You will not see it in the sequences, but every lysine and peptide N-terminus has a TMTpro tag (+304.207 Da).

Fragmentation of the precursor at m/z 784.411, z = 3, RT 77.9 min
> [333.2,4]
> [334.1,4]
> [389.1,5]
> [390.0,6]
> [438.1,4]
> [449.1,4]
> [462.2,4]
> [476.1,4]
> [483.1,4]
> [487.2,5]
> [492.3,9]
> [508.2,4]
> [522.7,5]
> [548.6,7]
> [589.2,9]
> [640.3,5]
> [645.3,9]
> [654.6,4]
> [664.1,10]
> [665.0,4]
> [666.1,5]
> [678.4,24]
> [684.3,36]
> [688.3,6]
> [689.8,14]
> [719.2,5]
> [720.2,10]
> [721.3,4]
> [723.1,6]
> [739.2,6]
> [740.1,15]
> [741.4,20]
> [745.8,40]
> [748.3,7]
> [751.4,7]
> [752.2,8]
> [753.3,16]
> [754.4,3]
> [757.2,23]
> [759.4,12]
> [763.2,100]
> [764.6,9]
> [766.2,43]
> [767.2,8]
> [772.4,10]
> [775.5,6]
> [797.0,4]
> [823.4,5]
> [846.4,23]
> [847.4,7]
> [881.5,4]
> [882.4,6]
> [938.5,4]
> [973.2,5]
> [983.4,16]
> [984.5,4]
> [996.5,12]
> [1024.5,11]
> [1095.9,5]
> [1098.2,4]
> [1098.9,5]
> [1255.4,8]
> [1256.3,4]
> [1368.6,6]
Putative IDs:
  TM(+15.99)LTNDGSDIHSAVLSTIR (99%)
PTMs: oxidation on M2; Calculated monoisotopic mass: 2350.2123 Da; Bonds covered: 10 of 18; Observed mass: 2350.211 Da
Peak annotations: 389.1 (y(3)), 476.1 (y(4)), 589.2 (y(5)), 688.3 (y(6)), 759.4 (y(7)), 846.4 (y(8)), 983.4 (y(9)), 492.3 (y(9) 2+), 678.4 (y(13) 2+), 666.1 (b(3)), 996.5 (b(6)), 1255.4 (b(9)), 1368.6 (b(10)), 753.3 (b(11) 2+), 797.0 (b(12) 2+), 938.5 (b(15) 2+), 741.4 (y(7)-H2O), 847.4 (y(8) iso1), 984.5 (y(9) iso1), 1256.3 (b(9) iso1)

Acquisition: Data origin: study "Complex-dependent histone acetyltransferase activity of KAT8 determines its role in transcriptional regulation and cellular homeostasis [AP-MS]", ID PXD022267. In terms of species, the sample is from Homo sapiens. Conditions of this sample: strain: THP-1; material: cells, anti-FLAG immunoprecipitate; treatment: anti-FLAG pull-down; mixed bait: parental, FLAG-KANSL2, FLAG-KANSL3, FLAG-KAT8. Cleaved with trypsin. How were the spectra acquired? On Orbitrap Fusion Lumos, using CID. Fragment m/z values are accurate only to about 0.5.